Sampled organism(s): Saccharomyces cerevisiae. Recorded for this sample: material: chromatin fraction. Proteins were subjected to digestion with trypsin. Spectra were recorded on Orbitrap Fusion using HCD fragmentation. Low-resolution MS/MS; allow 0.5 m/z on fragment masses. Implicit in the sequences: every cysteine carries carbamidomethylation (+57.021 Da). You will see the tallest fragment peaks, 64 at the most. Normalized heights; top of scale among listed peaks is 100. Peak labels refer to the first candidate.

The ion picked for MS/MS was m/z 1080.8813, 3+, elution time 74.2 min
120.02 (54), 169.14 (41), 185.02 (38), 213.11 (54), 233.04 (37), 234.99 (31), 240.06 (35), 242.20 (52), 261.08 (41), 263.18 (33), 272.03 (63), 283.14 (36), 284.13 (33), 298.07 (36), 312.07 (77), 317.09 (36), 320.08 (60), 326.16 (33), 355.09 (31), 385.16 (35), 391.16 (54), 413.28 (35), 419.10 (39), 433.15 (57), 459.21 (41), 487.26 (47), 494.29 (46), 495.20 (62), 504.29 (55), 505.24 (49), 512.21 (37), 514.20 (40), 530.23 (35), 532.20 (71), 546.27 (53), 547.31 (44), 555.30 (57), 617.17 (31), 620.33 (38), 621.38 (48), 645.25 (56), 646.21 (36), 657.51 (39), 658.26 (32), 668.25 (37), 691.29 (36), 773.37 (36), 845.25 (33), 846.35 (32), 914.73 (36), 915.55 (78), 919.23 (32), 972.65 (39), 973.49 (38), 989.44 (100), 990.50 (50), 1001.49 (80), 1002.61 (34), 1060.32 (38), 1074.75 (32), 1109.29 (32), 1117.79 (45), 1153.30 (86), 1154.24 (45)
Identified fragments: 317.09 y3; 505.24 y5; 620.33 y6; 691.29 y7; 1001.49 y9; 1117.79 y22++; 1153.30 y23++; 272.03 b3; 419.10 b4; 532.20 b5; 645.25 b6; 773.37 b7; 120.02 F immonium; 1002.61 y9 iso1
Peptide: VGDFLLQYANNAVISHANAAAVYFADTSGLK
Posterior probability: 99%
Monoisotopic mass: 3239.6251 Da | Error: -0.9 ppm | Bond coverage: 12 of 30 | Neutral mass: 3239.622 Da | Stretches of unproven order: V1-D3, N10-V22, Y23-F24, T27-S28, G29-K31